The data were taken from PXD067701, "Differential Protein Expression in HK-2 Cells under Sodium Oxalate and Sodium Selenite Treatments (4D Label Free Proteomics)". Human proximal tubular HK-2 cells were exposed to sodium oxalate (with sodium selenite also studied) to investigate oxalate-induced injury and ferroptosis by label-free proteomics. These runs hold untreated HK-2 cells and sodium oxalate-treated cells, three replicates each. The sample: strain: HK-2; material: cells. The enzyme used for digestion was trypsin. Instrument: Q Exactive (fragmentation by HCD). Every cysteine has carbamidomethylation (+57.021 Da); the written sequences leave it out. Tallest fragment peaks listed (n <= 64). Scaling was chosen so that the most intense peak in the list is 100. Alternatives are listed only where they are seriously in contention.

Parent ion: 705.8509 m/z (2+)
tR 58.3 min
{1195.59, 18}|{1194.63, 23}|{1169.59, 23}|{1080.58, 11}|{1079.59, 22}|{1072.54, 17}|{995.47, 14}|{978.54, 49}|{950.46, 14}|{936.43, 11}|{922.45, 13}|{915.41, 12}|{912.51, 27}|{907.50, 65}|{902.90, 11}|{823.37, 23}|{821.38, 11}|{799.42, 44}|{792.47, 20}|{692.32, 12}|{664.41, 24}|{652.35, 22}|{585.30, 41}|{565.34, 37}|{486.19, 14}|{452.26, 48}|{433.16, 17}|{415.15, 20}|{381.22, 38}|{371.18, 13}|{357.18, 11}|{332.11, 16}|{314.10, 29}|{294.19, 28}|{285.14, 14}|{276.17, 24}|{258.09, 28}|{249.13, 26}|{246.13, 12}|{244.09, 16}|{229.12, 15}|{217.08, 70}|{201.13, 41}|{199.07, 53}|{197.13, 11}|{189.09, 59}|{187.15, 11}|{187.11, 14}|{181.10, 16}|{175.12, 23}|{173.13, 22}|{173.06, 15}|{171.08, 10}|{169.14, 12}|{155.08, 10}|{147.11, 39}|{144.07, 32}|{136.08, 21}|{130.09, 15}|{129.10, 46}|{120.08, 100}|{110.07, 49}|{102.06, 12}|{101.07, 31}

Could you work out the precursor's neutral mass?
It comes to 1409.687 Da, via (m/z − 1.00728) × 2.

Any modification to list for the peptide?
The answer is no.

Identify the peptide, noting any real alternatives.
DTDTADQVIASFK (high, 99%)

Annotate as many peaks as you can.
147.11 → y1
294.19 → y2
381.22 → y3
452.26 → y4
565.34 → y5
664.41 → y6
792.47 → y7
907.50 → y8
978.54 → y9
1079.59 → y10
1194.63 → y11
217.08 → b2
332.11 → b3
433.16 → b4
129.10 → y1-H2O
130.09 → y1-NH3
276.17 → y2-H2O
199.07 → b2-H2O
314.10 → b3-H2O
415.15 → b4-H2O
486.19 → b5-H2O
189.09 → a2
101.07 → Imm-Q
120.08 → Imm-F

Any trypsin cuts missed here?
The peptide contains none.

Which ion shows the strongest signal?
Ion Imm-F is the peak at m/z 120.08: the immonium ion of phenylalanine.

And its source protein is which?
Alpha-actinin-4 (ACTN4, O43707), residues 841 to 853.

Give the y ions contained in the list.
y1, y2, y3, y4, y5, y6, y7, y8, y9, y10 and y11.